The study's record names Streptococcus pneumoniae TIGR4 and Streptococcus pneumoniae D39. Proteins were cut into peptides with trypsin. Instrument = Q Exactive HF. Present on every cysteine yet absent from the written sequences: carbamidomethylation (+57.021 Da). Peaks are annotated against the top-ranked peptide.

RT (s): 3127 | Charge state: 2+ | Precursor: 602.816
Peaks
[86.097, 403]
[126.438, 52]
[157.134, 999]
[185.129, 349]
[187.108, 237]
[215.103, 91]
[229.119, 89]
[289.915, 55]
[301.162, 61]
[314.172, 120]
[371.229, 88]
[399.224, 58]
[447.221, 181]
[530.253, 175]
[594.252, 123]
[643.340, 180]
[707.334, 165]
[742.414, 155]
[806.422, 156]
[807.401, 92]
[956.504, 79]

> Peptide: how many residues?
The peptide is 11 residues long.

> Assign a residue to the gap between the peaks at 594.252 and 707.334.
gap=113.082; residue=leucine or isoleucine (L/I); residue mass=113.084

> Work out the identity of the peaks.
y4 = 447.221 | y5 = 594.252 | y6 = 707.334 | y7 = 806.422 | b2 = 185.129 | b4 = 399.224 | y6-CH4SO = 643.340 | y7-CH4SO = 742.414 | y9-CH4SO = 956.504 | a2 = 157.134 | a4 = 371.229 | int(DV-CO) = 187.108 | int(DV) = 215.103 | int(ID) = 229.119 | int(DVV) = 314.172 | Imm-L/I = 86.097

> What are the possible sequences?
{"AIDVVIM[Oxidation]GNEK": 0.99}

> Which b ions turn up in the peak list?
b2 and b4.

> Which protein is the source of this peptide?
ABC transporter, ATP-binding protein (SPD_2057, A0A0H2ZME2, Streptococcus pneumoniae), residues 81 to 91.